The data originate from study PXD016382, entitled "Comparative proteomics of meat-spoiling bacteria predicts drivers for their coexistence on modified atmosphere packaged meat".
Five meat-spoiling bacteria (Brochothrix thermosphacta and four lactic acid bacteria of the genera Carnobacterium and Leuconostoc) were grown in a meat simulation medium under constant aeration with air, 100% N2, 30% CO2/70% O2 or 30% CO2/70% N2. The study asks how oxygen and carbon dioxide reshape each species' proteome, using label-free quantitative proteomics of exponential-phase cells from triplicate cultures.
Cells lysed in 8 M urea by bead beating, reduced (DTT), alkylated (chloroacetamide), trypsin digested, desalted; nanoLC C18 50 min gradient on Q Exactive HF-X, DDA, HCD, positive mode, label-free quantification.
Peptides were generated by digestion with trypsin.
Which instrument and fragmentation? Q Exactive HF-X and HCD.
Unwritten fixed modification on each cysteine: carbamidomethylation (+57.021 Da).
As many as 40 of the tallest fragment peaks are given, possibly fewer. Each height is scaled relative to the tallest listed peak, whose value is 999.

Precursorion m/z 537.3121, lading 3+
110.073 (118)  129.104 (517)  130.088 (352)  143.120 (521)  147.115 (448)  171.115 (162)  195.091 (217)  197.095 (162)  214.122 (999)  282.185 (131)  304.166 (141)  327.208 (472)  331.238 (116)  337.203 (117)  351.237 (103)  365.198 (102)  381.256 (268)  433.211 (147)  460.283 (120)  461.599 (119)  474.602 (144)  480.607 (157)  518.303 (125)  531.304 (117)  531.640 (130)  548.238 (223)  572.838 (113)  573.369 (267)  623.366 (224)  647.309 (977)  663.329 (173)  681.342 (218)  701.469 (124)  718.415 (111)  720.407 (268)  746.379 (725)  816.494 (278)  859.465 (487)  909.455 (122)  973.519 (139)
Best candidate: GLGHTGGTIDKLEAIK
Conf.: very high, 99%
Lower-ranked matches: n/a
Mods: none | Elemental formula: C70H120N20O23 | Calculated mass: 1608.8835 Da | Share of listed intensity explained: 49% | Cleavages seen: 12 of 15 | Observed mass: 1608.914 Da
Annotated peaks:
147.115	y(1)
331.238	y(3)
460.283	y(4)
573.369	y(5)
701.469	y(6)
351.237	y(6)^2
816.494	y(7)
572.838	y(11)^2
623.366	y(12)^2
461.599	y(13)^3
720.407	y(14)^2
480.607	y(14)^3
518.303	y(15)^3
171.115	b(2)
365.198	b(4)
681.342	b(8)
909.455	b(10)
129.104	y(1)-H2O
130.088	y(1)-NH3
663.329	b(8)-H2O
143.120	a(2)
337.203	a(4)
531.304	precursor-H2O^3
110.073	immonium H
531.640	precursor-H2O^3+i
Apparently also in the isolation window: VNLVVDEER/2 at m/z 536.79, with b(2) 214.122, y(2) 304.166, b(3) 327.208, y(3) 433.211, y(4) 548.238, y(5) 647.309, y(6) 746.379, y(7) 859.465